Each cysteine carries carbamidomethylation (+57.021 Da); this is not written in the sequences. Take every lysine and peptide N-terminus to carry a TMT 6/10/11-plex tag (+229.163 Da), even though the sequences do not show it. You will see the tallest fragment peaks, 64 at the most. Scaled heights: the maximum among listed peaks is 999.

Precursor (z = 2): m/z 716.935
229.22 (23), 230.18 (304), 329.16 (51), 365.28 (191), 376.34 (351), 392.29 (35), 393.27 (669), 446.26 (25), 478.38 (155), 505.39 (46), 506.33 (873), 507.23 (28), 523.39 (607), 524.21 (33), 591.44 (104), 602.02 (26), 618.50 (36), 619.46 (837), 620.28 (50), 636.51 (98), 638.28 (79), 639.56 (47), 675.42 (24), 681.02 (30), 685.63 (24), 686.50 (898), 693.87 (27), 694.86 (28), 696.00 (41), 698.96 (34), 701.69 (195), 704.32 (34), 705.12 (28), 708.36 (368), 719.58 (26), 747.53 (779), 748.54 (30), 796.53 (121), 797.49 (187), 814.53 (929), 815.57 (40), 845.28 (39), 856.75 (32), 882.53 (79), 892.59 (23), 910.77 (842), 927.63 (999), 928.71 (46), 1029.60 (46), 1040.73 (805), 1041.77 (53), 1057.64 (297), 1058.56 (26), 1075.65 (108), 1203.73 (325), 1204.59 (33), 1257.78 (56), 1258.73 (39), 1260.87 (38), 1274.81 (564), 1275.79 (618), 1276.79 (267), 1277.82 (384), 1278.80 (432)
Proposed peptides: {"YLLQYFK": "near certain, 99%"}
Chemical formula: C66[13C]8H111N11[15N]2O15
Theoretical neutral mass: 1431.8532 Da
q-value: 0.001
Source protein: Endoplasmic reticulum aminopeptidase 2 (ERAP2, Q6P179)
Observed mass: 1431.855 Da
Order taken from the database: none
Peaks accounted for: 376.34 = y1, 523.39 = y2, 686.50 = y3, 814.53 = y4, 927.63 = y5, 1040.73 = y6, 393.27 = b1, 506.33 = b2, 619.46 = b3, 747.53 = b4, 1057.64 = b6, 505.39 = y2-H2O, 796.53 = y4-H2O, 797.49 = y4-NH3, 892.59 = b5-H2O, 365.28 = a1, 478.38 = a2, 591.44 = a3, 719.58 = a4, 1029.60 = a6, 708.36 = prec-H2O^2, 507.23 = b2+i, 524.21 = y2+i, 620.28 = b3+i, 748.54 = b4+i, 815.57 = y4+i, 928.71 = y5+i, 1041.77 = y6+i, 1058.56 = b6+i

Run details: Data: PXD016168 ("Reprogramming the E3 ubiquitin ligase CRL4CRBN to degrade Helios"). Organism of origin: Homo sapiens. The sample: run type: fraction series; strain: Jurkat; material: cells; health: T-cell acute lymphoblastic leukemia cell line; time: 4 hours; tmt channels: vehicle (DMSO) x3, ALV1 1 µM, ALV2 1 µM; fraction: 8. The peptides result from digestion with trypsin. Instrument used: Orbitrap Fusion Lumos. Fragmentation used: CID. Fragment m/z values are accurate only to about 0.5.